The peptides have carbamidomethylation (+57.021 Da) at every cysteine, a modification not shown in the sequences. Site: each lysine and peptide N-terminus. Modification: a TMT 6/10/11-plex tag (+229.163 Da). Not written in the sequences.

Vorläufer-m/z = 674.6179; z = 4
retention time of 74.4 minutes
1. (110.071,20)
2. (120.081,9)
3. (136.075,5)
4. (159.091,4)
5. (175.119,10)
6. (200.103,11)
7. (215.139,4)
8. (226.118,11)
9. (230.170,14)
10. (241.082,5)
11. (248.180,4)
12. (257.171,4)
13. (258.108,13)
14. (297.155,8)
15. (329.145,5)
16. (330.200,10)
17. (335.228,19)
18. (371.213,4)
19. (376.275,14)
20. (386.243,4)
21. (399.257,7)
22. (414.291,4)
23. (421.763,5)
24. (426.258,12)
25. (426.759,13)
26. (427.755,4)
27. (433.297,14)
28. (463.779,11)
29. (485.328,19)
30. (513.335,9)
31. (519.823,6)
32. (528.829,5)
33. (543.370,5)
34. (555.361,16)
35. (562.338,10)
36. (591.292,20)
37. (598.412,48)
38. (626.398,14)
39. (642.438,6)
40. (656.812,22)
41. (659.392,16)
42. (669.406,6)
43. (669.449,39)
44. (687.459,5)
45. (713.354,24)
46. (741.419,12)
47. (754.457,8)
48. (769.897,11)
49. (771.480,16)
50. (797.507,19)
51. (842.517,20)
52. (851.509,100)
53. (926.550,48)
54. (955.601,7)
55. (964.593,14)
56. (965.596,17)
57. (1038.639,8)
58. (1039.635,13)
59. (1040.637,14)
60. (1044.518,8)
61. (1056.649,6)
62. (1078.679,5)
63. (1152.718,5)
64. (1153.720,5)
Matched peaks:
376.275,y1 +K
433.297,y2 +G
562.338,y3 +E
659.392,y4 +P
330.200,y4 2+
1044.518,b7
591.292,b8 2+ +H
656.812,b9 2+ +M
713.354,b10 2+ +L
769.897,b11 2+ +I
110.071,imm H
159.091,imm W
230.170,tag ion
First choice: EEGWLAEHMLILGITNPEGK
Estimated probability: 90%
Modified residues: only the fixed ones | Calculated monoisotopic mass: 2694.4457 Da | Error: -1.2 ppm | Share of listed intensity explained: 22% | Backbone bonds with an ion: 9 of 19 | Protein: Phosphoenolpyruvate carboxykinase, cytosolic [GTP] (Pck1, Q9Z2V4) | Residues: 257-276 | Order not fixed by the main ion series: E1-E7, L12-N16
Likely co-fragmented peptide: ITVVEALTLLNNHK/3 at m/z 675.08, with y2 513.335, b3 543.370, b4 642.438, y4 741.419, b5 771.480, b6 842.517, b7 955.601, b8 1056.649

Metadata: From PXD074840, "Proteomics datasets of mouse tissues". Sampled organism(s): Mus musculus. Conditions of this sample: strain: C57BL/6N; sex: male and female mixed in TMT set. Proteins were cut into peptides with trypsin. How were the spectra acquired? On Orbitrap Exploris 240, using HCD.